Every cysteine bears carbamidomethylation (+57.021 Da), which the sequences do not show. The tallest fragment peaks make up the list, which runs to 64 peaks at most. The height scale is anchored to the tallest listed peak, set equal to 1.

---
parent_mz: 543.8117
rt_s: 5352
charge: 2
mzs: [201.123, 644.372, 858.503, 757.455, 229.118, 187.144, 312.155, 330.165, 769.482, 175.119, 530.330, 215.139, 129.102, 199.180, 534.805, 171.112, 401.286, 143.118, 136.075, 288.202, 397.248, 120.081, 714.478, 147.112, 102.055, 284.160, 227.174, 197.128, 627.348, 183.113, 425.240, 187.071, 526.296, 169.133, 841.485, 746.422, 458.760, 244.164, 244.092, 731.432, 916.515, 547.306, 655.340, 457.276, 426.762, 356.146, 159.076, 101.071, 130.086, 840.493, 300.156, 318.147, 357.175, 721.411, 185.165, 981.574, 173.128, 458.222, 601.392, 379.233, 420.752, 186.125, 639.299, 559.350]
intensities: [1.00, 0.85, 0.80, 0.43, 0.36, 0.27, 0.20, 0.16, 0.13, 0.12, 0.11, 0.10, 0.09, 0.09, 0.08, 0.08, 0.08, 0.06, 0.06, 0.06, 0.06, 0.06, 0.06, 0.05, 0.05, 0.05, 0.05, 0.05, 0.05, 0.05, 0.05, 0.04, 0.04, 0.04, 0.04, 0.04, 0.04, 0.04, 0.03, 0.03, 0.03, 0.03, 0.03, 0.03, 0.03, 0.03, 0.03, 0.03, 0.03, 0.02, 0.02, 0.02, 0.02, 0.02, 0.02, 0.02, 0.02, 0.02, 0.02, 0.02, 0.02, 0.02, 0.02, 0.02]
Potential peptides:
  DLTINEILR (99%)
Modified residues: none; Elemental formula: C47H83N13O16; Calculated monoisotopic mass: 1085.6081 Da; Error: +0.7 ppm; Share of listed intensity explained: 77%; Residues the ladder does not order: D1-L2
Peak assignments: 102.055: immonium E; 175.119: y1; 187.144: int LT-CO; 197.128: int LT-H2O; 199.180: int IL-CO; 201.123: a2; 215.139: int LT; 227.174: int IL; 229.118: b2; 244.092: int NE; 288.202: y2; 312.155: b3-H2O; 330.165: b3; 357.175: int INE; 379.233: y6++; 401.286: y3; 420.752: y7-H2O++; 425.240: b4-H2O; 458.222: int TINE; 530.330: y4; 534.805: precursor-H2O++; 627.348: y5-NH3; 644.372: y5; 757.455: y6; 840.493: y7-H2O; 858.503: y7

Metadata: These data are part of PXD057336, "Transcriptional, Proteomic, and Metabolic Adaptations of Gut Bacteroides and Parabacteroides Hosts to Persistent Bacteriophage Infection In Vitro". The digest was prepared with trypsin. The measurements used Orbitrap Exploris 480 as the mass spectrometer and HCD for fragmentation.